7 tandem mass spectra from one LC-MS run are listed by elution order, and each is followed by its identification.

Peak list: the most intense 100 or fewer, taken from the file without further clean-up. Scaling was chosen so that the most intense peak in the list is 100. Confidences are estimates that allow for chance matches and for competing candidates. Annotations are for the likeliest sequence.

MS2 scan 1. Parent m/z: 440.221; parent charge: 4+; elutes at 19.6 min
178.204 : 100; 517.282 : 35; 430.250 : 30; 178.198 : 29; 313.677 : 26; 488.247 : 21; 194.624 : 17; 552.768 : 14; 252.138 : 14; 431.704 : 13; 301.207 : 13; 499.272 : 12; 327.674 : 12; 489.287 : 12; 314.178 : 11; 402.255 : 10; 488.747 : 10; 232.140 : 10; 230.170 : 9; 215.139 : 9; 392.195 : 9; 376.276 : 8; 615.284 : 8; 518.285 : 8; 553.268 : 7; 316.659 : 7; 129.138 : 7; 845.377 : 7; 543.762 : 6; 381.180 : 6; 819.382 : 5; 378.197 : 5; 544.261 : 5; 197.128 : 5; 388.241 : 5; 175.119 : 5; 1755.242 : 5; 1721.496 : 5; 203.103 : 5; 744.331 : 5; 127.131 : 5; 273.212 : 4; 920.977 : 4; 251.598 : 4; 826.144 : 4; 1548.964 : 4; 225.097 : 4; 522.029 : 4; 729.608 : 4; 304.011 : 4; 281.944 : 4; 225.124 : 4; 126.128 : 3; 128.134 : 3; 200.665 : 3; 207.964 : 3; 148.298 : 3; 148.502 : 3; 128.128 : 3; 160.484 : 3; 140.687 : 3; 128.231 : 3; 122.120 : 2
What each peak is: {"175.119": "y1", "232.140": "y2", "388.241": "y3", "194.624": "y3++", "252.138": "y4++", "316.659": "y5++", "381.180": "y6++", "431.704": "y7++", "488.247": "y8++", "552.768": "y9++", "301.207": "b1", "430.250": "b2", "517.282": "b3", "327.674": "b4++", "392.195": "b5++", "615.284": "y5-NH3", "744.331": "y6-NH3", "845.377": "y7-NH3", "543.762": "y9-H2O++", "499.272": "b3-H2O", "273.212": "a1", "402.255": "a2", "489.287": "a3", "197.128": "int. LT-H2O", "215.139": "int. LT", "225.097": "int. SH", "230.170": "tag ion", "126.128": "reporter", "127.131": "reporter", "128.128": "reporter", "128.134": "reporter", "129.138": "reporter", "488.747": "y8++ iso1", "518.285": "b3 iso1", "544.261": "y9-H2O++ iso1", "553.268": "y9++ iso1"}
Sequences that fit:
#1 (tmt)-AESHELTEEDRGR (confident, 99%)

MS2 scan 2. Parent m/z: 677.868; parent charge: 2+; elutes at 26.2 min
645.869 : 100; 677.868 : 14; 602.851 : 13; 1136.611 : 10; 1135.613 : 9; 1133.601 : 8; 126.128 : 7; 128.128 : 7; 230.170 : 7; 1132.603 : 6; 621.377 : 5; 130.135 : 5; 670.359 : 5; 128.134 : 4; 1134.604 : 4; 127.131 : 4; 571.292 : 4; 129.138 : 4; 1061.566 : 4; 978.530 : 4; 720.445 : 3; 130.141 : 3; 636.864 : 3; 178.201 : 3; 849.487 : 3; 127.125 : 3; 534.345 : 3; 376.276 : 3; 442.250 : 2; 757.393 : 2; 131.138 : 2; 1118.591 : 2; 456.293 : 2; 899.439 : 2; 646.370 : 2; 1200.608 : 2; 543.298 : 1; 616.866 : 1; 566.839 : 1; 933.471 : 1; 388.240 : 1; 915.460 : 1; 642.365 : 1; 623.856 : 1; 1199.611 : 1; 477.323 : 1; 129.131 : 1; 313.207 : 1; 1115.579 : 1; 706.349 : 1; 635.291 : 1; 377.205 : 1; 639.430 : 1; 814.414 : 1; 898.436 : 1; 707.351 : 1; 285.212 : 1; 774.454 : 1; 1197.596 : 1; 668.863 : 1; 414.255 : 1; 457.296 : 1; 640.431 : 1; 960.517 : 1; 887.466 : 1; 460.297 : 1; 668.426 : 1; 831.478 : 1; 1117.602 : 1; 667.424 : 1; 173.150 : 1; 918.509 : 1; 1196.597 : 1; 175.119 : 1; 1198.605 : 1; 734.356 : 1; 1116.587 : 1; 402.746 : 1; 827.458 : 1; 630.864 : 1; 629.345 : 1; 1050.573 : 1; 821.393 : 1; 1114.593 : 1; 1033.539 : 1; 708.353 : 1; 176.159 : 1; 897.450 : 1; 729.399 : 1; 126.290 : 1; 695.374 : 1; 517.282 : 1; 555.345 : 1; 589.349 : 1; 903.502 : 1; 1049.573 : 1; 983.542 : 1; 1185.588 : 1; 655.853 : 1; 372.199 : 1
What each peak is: {"376.276": "y1", "477.323": "y2", "534.345": "y3", "621.377": "y4", "720.445": "y5", "849.487": "y6", "978.530": "y7", "377.205": "b1", "635.291": "b3", "734.356": "b4", "821.393": "b5", "460.297": "y2-NH3", "831.478": "y6-H2O", "960.517": "y7-H2O", "442.250": "b2-CH4SO", "571.292": "b3-CH4SO", "670.359": "b4-CH4SO", "757.393": "b5-CH4SO", "814.414": "b6-CH4SO", "915.460": "b7-CH4SO", "645.869": "prec-CH4SO++", "668.863": "prec-H2O++", "677.868": "prec++", "230.170": "tag ion", "126.128": "reporter", "127.125": "reporter", "127.131": "reporter", "128.128": "reporter", "128.134": "reporter", "129.131": "reporter", "129.138": "reporter", "130.135": "reporter", "130.141": "reporter", "131.138": "reporter", "646.370": "prec-CH4SO++ iso1"}
Sequences that fit:
#1 (tmt)-M(ox)EEVSGTK(tmt) (fairly confident, 90%)

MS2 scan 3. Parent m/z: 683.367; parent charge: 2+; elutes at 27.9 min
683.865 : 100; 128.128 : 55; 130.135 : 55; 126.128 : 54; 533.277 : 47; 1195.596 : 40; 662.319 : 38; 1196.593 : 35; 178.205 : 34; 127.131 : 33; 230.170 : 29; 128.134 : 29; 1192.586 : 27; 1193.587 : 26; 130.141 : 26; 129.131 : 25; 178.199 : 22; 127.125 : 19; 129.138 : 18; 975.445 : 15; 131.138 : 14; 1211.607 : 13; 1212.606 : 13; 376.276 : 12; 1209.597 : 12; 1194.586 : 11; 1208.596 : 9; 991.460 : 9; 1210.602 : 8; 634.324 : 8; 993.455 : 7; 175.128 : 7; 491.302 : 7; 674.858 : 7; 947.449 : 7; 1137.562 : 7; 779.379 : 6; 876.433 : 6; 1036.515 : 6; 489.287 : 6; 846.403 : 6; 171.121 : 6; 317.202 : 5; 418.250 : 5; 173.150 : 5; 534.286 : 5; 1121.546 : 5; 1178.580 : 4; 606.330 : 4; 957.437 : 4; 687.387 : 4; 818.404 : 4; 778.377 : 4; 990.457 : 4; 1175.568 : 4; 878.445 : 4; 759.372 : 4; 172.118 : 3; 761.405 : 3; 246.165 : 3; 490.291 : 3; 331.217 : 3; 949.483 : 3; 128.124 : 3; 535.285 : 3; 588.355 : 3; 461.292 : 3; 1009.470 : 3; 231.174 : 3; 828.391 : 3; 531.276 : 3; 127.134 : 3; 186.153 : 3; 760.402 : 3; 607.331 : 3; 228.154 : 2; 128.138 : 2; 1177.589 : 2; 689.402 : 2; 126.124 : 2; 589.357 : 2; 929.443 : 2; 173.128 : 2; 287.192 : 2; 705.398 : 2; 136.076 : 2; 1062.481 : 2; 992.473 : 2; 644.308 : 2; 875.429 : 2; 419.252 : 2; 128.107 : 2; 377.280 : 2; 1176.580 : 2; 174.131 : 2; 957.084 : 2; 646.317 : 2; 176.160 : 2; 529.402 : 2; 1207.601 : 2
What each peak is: {"376.276": "y1", "491.302": "y2", "606.330": "y3", "778.377": "y5", "331.217": "b1", "418.250": "b2", "489.287": "b3", "588.355": "b4", "760.402": "b6", "875.429": "b7", "990.457": "b8", "461.292": "a3", "674.858": "prec-NH3++", "230.170": "tag ion", "126.124": "reporter", "126.128": "reporter", "127.125": "reporter", "127.131": "reporter", "127.134": "reporter", "128.124": "reporter", "128.128": "reporter", "128.134": "reporter", "128.138": "reporter", "129.131": "reporter", "129.138": "reporter", "130.135": "reporter", "130.141": "reporter", "131.138": "reporter", "231.174": "tag ion iso1", "377.280": "y1 iso1", "419.252": "b2 iso1", "490.291": "b3 iso1", "589.357": "b4 iso1", "607.331": "y3 iso1"}
Sequences that fit:
#1 (tmt)-TSAVGDDDK(tmt) (fairly confident, 90%)

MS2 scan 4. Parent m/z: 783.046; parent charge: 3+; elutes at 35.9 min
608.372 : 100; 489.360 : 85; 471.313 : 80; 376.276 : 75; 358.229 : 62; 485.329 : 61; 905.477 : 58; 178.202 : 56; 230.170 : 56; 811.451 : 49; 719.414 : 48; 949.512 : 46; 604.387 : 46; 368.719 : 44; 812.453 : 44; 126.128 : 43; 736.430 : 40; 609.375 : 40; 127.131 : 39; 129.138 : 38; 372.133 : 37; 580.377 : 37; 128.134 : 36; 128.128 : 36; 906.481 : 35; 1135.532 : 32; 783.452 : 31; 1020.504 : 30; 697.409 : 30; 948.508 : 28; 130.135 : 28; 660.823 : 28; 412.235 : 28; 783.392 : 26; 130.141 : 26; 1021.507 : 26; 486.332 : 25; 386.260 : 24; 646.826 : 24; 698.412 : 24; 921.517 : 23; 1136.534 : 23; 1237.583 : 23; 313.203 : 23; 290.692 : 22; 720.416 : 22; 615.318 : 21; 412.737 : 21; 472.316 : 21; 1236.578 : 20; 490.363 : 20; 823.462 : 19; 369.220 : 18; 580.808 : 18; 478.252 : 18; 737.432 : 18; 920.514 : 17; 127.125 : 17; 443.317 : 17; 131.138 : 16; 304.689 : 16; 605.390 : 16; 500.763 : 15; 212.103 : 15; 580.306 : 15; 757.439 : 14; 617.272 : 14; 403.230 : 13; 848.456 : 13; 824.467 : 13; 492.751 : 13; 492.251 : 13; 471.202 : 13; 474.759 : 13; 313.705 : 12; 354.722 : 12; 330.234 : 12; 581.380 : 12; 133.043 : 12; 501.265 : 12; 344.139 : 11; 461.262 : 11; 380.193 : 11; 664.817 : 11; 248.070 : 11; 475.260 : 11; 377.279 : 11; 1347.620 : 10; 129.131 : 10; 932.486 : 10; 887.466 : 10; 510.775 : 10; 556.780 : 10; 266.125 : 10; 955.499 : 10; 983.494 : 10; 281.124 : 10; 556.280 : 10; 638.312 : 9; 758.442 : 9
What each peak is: {"376.276": "y1", "489.360": "y2", "604.387": "y3", "719.414": "y4", "848.456": "y5", "905.477": "y6", "1020.504": "y7", "1135.532": "y8", "1236.578": "y9", "358.229": "b1", "471.313": "b2", "608.372": "b3", "304.689": "b3++", "736.430": "b4", "368.719": "b4++", "823.462": "b5", "412.235": "b5++", "983.494": "b6", "492.251": "b6++", "556.280": "b7++", "887.466": "y6-H2O", "1347.620": "y10-NH3", "403.230": "b5-H2O++", "330.234": "a1", "443.317": "a2", "580.377": "a3", "955.499": "a6", "248.070": "int. SC(cam)", "266.125": "int. HQ", "133.043": "imm. C(cam)", "230.170": "tag ion", "126.128": "reporter", "127.125": "reporter", "127.131": "reporter", "128.128": "reporter", "128.134": "reporter", "129.131": "reporter", "129.138": "reporter", "130.135": "reporter", "130.141": "reporter", "131.138": "reporter", "369.220": "b4++ iso1", "377.279": "y1 iso1", "412.737": "b5++ iso1", "472.316": "b2 iso1", "490.363": "y2 iso1", "492.751": "b6++ iso1", "556.780": "b7++ iso1", "581.380": "a3 iso1", "605.390": "y3 iso1", "609.375": "b3 iso1", "720.416": "y4 iso1", "737.432": "b4 iso1", "824.467": "b5 iso1", "906.481": "y6 iso1", "1021.507": "y7 iso1", "1136.534": "y8 iso1", "1237.583": "y9 iso1"}
Sequences that fit:
#1 (tmt)-QLHQSC(cam)QTDDGEDDLK(tmt) (confident, 99%)

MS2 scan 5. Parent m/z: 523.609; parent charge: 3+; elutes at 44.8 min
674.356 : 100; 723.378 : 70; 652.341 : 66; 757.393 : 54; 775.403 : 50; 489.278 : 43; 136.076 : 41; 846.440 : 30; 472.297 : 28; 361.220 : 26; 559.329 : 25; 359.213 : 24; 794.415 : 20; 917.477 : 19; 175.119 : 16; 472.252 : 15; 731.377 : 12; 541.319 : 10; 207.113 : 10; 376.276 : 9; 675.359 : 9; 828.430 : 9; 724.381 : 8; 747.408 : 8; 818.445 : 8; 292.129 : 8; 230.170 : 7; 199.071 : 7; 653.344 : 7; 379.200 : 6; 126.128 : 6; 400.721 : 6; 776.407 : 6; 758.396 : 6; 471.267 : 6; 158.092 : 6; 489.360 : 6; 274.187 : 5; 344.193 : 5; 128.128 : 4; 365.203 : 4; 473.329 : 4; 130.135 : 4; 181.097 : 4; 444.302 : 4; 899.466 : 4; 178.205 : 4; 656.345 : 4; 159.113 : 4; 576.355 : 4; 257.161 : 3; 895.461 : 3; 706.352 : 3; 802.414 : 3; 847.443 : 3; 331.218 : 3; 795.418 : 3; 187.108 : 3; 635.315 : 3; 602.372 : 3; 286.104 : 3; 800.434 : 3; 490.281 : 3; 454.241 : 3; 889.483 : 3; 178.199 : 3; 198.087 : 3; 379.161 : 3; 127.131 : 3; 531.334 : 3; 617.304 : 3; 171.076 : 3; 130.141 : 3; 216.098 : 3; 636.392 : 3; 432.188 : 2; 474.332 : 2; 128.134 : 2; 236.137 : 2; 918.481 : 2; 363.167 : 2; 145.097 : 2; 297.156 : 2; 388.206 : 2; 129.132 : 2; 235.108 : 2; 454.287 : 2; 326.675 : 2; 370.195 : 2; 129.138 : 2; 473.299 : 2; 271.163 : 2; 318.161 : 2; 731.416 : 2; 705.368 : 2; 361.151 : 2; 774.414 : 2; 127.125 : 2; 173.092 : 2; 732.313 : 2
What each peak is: {"175.119": "y1", "274.187": "y2", "361.220": "y3", "489.278": "y4", "652.341": "y5", "326.675": "y5++", "723.378": "y6", "794.415": "y7", "895.461": "y8", "359.213": "b1", "472.297": "b2", "559.329": "b3", "674.356": "b4", "775.403": "b5", "846.440": "b6", "917.477": "b7", "158.092": "y1-NH3", "257.161": "y2-NH3", "344.193": "y3-NH3", "471.267": "y4-H2O", "472.252": "y4-NH3", "236.137": "y4-H2O++", "635.315": "y5-NH3", "318.161": "y5-NH3++", "705.368": "y6-H2O", "706.352": "y6-NH3", "454.287": "b2-H2O", "541.319": "b3-H2O", "656.345": "b4-H2O", "757.393": "b5-H2O", "828.430": "b6-H2O", "899.466": "b7-H2O", "331.218": "a1", "444.302": "a2", "531.334": "a3", "747.408": "a5", "818.445": "a6", "889.483": "a7", "145.097": "int. TA-CO", "159.113": "int. SV-CO", "173.092": "int. TA", "187.108": "int. SV", "198.087": "int. QS-H2O", "207.113": "int. AY-CO", "216.098": "int. QS", "235.108": "int. AY", "292.129": "int. YQ", "361.151": "int. YQS-H2O", "363.167": "int. AYQ", "379.161": "int. YQS", "136.076": "imm. Y", "230.170": "tag ion", "126.128": "reporter", "127.125": "reporter", "127.131": "reporter", "128.128": "reporter", "128.134": "reporter", "129.132": "reporter", "129.138": "reporter", "130.135": "reporter", "130.141": "reporter", "473.299": "b2 iso1", "490.281": "y4 iso1", "653.344": "y5 iso1", "675.359": "b4 iso1", "724.381": "y6 iso1", "758.396": "b5-H2O iso1", "776.407": "b5 iso1", "795.418": "y7 iso1", "847.443": "b6 iso1", "918.481": "b7 iso1"}
Sequences that fit:
#1 (tmt)-ELSDTAAYQSVR (confident, 99%)

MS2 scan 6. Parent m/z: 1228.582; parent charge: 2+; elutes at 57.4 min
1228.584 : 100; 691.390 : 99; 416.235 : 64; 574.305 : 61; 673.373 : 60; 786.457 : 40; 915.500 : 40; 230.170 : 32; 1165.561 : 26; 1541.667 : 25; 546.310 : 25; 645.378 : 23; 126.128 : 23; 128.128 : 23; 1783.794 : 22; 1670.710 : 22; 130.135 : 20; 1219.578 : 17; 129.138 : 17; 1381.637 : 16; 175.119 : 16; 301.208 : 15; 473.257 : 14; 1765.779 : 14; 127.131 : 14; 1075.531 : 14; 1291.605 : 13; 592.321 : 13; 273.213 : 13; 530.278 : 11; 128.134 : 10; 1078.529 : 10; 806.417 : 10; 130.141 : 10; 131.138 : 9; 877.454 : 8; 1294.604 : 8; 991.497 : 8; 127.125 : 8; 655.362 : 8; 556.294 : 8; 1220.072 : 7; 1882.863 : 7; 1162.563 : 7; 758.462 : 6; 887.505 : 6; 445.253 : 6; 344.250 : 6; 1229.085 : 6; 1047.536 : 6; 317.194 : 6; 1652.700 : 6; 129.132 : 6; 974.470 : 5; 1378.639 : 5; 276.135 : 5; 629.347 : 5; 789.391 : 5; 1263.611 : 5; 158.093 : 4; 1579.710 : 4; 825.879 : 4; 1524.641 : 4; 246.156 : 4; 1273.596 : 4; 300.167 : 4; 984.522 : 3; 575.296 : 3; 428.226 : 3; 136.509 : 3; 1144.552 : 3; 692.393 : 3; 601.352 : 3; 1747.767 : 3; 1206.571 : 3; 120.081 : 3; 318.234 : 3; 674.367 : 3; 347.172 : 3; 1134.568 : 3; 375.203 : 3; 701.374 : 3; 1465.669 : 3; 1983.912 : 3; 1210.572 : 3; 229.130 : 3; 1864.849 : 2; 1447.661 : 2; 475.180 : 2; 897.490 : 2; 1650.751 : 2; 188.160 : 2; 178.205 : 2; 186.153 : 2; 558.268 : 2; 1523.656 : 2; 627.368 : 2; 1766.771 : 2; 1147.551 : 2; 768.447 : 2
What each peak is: {"175.119": "y1", "246.156": "y2", "317.194": "y3", "445.253": "y4", "592.321": "y5", "691.390": "y6", "806.417": "y7", "877.454": "y8", "991.497": "y9", "1078.529": "y10", "1165.561": "y11", "1294.604": "y12", "1381.637": "y13", "1541.667": "y14", "1670.710": "y15", "1783.794": "y16", "1882.863": "y17", "1983.912": "y18", "301.208": "b1", "416.235": "b2", "473.257": "b3", "574.305": "b4", "673.373": "b5", "786.457": "b6", "915.500": "b7", "1075.531": "b8", "1162.563": "b9", "1291.605": "b10", "1378.639": "b11", "1465.669": "b12", "1579.710": "b13", "1650.751": "b14", "1765.779": "b15", "1864.849": "b16", "158.093": "y1-NH3", "229.130": "y2-NH3", "300.167": "y3-NH3", "428.226": "y4-NH3", "575.296": "y5-NH3", "674.367": "y6-NH3", "789.391": "y7-NH3", "974.470": "y9-NH3", "1147.551": "y11-H2O", "1523.656": "y14-H2O", "1524.641": "y14-NH3", "1652.700": "y15-H2O", "556.294": "b4-H2O", "655.362": "b5-H2O", "768.447": "b6-H2O", "897.490": "b7-H2O", "1144.552": "b9-H2O", "1273.596": "b10-H2O", "1447.661": "b12-H2O", "1747.767": "b15-H2O", "273.213": "a1", "546.310": "a4", "645.378": "a5", "758.462": "a6", "887.505": "a7", "1047.536": "a8", "1134.568": "a9", "1263.611": "a10", "1219.578": "prec-H2O++", "1228.584": "prec++", "276.135": "int. FQ", "347.172": "int. FQA", "375.203": "int. VFQ", "120.081": "imm. F", "230.170": "tag ion", "126.128": "reporter", "127.125": "reporter", "127.131": "reporter", "128.128": "reporter", "128.134": "reporter", "129.132": "reporter", "129.138": "reporter", "130.135": "reporter", "130.141": "reporter", "131.138": "reporter", "692.393": "y6 iso1", "1220.072": "prec-H2O++ iso1", "1229.085": "prec++ iso1", "1766.771": "b15 iso1"}
Sequences that fit:
#1 (tmt)-ADGTVLEC(cam)SESSNADVFQAAR (confident, 99%)

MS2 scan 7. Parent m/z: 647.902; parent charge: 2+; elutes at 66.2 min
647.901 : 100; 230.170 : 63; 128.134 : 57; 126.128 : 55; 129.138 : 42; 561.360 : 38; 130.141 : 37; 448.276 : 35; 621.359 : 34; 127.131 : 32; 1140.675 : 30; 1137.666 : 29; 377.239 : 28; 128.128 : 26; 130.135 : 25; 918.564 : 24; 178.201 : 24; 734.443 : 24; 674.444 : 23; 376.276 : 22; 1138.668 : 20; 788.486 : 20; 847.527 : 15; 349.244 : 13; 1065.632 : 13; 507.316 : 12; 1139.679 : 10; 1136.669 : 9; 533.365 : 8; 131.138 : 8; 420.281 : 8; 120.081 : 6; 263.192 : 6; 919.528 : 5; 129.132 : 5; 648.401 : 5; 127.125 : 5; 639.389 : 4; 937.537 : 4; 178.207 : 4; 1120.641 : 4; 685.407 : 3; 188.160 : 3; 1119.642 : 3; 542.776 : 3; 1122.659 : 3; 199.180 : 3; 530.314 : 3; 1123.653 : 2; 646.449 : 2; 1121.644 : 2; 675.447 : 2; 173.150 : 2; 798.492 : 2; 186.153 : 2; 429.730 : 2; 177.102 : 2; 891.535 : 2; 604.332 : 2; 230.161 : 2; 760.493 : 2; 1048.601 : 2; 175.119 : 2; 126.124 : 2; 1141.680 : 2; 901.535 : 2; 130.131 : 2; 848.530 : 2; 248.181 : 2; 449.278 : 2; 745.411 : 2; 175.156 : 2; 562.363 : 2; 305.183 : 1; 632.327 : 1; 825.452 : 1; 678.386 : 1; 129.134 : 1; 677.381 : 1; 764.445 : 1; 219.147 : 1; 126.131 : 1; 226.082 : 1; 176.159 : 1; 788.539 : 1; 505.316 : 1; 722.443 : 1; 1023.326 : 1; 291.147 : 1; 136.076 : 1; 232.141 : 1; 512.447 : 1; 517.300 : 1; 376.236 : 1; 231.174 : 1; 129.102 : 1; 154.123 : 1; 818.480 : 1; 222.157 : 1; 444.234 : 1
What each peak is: {"376.276": "y1", "507.316": "y2", "621.359": "y3", "734.443": "y4", "847.527": "y5", "918.564": "y6", "377.239": "b1", "448.276": "b2", "561.360": "b3", "674.444": "b4", "788.486": "b5", "919.528": "b6", "604.332": "y3-NH3", "901.535": "y6-NH3", "349.244": "a1", "420.281": "a2", "533.365": "a3", "646.449": "a4", "760.493": "a5", "891.535": "a6", "639.389": "prec-NH3++", "647.901": "prec++", "120.081": "imm. F", "230.170": "tag ion", "126.124": "reporter", "126.128": "reporter", "126.131": "reporter", "127.125": "reporter", "127.131": "reporter", "128.128": "reporter", "128.134": "reporter", "129.132": "reporter", "129.134": "reporter", "129.138": "reporter", "130.131": "reporter", "130.135": "reporter", "130.141": "reporter", "131.138": "reporter", "231.174": "tag ion iso1", "449.278": "b2 iso1", "562.363": "b3 iso1", "648.401": "prec++ iso1", "675.447": "b4 iso1", "848.530": "y5 iso1"}
Sequences that fit:
#1 (tmt)-FALINMK(tmt) (confident, 99%)

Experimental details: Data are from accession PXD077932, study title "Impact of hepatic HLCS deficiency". Derived from Mus musculus. Recorded for this sample: run type: fraction series; material: liver; genotype: Hlcs floxed; time: 24 h fasted; tmt mix: eGFP-injected control and iCre-injected Hlcs liver knockout; fraction: 23. Digestion was done with trypsin. MS/MS on Orbitrap Fusion Lumos, fragmentation by HCD.